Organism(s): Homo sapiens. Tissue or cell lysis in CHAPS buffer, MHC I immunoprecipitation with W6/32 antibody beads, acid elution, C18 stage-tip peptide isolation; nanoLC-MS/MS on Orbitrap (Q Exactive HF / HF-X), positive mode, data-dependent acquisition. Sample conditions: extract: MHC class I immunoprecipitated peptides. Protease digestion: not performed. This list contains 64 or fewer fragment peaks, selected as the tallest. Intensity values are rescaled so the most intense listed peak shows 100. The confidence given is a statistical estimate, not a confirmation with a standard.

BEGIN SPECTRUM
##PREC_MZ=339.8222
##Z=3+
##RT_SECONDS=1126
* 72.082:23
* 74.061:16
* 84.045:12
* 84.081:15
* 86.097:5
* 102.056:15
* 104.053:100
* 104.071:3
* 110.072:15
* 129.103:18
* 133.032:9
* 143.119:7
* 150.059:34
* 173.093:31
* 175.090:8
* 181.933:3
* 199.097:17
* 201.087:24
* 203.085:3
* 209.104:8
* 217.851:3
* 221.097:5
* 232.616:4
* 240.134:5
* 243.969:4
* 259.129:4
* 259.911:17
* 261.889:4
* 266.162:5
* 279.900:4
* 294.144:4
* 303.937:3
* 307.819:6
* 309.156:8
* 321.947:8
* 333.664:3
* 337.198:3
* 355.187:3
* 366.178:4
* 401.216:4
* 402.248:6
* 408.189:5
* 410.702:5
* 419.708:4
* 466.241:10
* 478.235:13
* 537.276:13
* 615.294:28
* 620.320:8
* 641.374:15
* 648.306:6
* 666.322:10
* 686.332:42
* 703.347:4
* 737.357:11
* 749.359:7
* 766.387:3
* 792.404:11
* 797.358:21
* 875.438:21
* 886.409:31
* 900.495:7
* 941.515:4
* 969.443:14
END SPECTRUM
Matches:
* MAEAHKEAM (99%)
Chemical formula: C41H68N12O14S2
Intensity explained: 47%
Bonds covered: 7 of 8
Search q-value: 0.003
Species: Homo sapiens
Precursor neutral mass: 1016.445 Da
What each peak is:
E-H2O immonium	84.045
K-NH3 immonium	84.081
E immonium	102.056
M immonium	104.053
H immonium	110.072
y1+	150.059
a2+	175.090
b2+	203.085
y2+	221.097
AHK internal	337.198
y7++	408.189
EAHK internal	466.241
y4+	478.235
y5+	615.294
y6+	686.332
b7+	797.358
y8+	886.409